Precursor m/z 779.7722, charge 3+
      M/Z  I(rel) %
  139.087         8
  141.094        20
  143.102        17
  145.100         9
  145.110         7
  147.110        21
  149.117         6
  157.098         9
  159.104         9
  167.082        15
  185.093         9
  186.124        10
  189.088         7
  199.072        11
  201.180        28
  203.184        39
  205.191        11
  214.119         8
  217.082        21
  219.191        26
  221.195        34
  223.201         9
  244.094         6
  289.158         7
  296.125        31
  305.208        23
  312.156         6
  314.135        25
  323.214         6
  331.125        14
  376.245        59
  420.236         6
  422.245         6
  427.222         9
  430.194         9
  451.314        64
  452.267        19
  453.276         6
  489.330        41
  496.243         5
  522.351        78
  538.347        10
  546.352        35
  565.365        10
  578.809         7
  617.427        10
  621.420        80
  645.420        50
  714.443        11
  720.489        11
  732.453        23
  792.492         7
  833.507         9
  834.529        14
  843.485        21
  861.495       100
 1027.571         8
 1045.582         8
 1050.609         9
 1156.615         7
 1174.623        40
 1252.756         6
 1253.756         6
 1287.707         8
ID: [iTRAQ8plex]-AIGVSEPSEISENVVAK[iTRAQ8plex], very strong
Formula: C88[13C]14H173N25[15N]2O34
Precursor error: -4.3 ppm
Matched intensity: 69%
Bond coverage: 14 of 16
Cleavage: one end was not made by the enzyme
Residues the ladder does not order: P7-S8, S11-E12
Ion assignments: internal GV at 157.10, internal PS-H2O at 167.08, internal PS at 185.09, internal NV-CO at 186.12, internal SE-CO at 189.09, internal SE-H2O at 199.07, internal NV at 214.12, internal SE at 217.08, internal EN at 244.09, internal SEP-H2O at 296.13, internal SEP at 314.14, internal SEN at 331.13, b1 at 376.25, internal SENV at 430.19, y1 at 451.31, b2 at 489.33, y2 at 522.35, b3 at 546.35, a4 at 617.43, y3 at 621.42, b4 at 645.42, b5-H2O at 714.44, y4 at 720.49, b5 at 732.45, y5 at 834.53, b6-H2O at 843.49, b6 at 861.50, b8-H2O at 1027.57, b8 at 1045.58, y7 at 1050.61, b9-H2O at 1156.62, b9 at 1174.62, b10 at 1287.71

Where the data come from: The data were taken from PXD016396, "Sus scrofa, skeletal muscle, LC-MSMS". Origin (species): Sus scrofa domesticus. Conditions of this sample: run type: fraction series; strain: Duroc x Landrace x Large White crossbred; material: longissimus dorsi skeletal muscle; multiplexed diets: control (1.31% lysine), lysine deficiency (0.83% lysine), lysine rescue, pooled reference; fraction: 10. Proteolytic enzyme: trypsin. MS2 spectra: HCD, acquired on Orbitrap Fusion.